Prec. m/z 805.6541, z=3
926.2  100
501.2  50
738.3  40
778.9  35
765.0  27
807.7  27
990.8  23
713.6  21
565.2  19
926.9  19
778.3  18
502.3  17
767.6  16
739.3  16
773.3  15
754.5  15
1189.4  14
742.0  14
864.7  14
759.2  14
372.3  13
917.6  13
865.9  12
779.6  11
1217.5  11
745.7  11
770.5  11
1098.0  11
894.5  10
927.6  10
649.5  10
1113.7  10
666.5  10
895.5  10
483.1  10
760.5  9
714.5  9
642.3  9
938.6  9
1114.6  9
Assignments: 565.2 y4; 738.3 b5; 739.3 b5 isotope; 742.0 b11 2+; 778.3 b6-NH3; 894.5 b7; 926.2 b14 2+; 990.8 b15 2+; 1217.5 b9
Call: C(pyrocam)C(cam)YRDGVC(cam)YHQRPDENM(ox)R
Conf.: 0.35
Close rivals: something else, probability 0.65
Measured neutral mass: 2413.940 Da

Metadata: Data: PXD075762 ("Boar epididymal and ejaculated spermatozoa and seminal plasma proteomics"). Taxonomy: Sus scrofa domesticus. Recorded for this sample: strain: Pietrain; material: epididymal spermatozoa; health: mature fertile; fraction: gel band 15; extract: SDS extraction, SDS-PAGE in-gel tryptic digest. Proteolysis was carried out with trypsin. Note that the data were acquired on LTQ Orbitrap Velos with CID fragmentation. Fragment masses are of low resolution, good to about 0.5 m/z.